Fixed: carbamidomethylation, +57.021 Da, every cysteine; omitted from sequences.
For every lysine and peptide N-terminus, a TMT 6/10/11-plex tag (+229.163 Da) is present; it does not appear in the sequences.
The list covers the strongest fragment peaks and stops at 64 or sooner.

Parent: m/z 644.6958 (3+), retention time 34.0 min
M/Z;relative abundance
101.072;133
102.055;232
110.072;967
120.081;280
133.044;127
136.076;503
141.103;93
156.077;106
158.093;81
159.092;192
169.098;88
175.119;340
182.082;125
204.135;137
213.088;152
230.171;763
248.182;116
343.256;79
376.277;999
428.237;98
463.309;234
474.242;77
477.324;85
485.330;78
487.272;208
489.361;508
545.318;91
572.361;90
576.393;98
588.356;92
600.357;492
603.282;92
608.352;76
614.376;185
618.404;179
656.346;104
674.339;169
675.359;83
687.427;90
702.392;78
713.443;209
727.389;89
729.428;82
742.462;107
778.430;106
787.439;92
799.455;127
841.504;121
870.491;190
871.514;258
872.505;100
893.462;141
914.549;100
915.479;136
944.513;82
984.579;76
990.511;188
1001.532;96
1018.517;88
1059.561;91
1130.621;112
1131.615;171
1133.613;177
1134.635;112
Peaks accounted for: y1 at 376.277, intact tag at 230.171, y2 at 489.361, b4 at 600.357, imm E at 102.055, b5 at 713.443, b3 at 487.272, y6 at 990.511, y3 at 618.404, y5 at 893.462, imm Q at 101.072, imm C(cam) at 133.044, b6 at 841.504, y4 at 778.430, a4 at 572.361
Sequences that fit:
1. GEALLQTPDCEIK (90%)
Mods: only the fixed ones; Chemical formula: C78[13C]8H144N18[15N]2O27S; Monoisotopic mass: 1931.0440 Da; Precursor mass error: +11.2 ppm; Share of listed intensity explained: 38%; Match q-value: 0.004; Source protein: Titin (TTN, Q8WZ42); Protein positions: 13070-13082; Organism: Homo sapiens; Measured neutral mass: 1931.066 Da

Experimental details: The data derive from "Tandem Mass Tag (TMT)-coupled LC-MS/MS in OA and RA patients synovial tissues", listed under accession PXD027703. Sample origin: Homo sapiens. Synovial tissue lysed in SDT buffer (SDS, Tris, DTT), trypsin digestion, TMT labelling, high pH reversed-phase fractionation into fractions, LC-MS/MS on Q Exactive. Peptides were generated by digestion with trypsin. Fragment spectra were generated by HCD and measured on Q Exactive.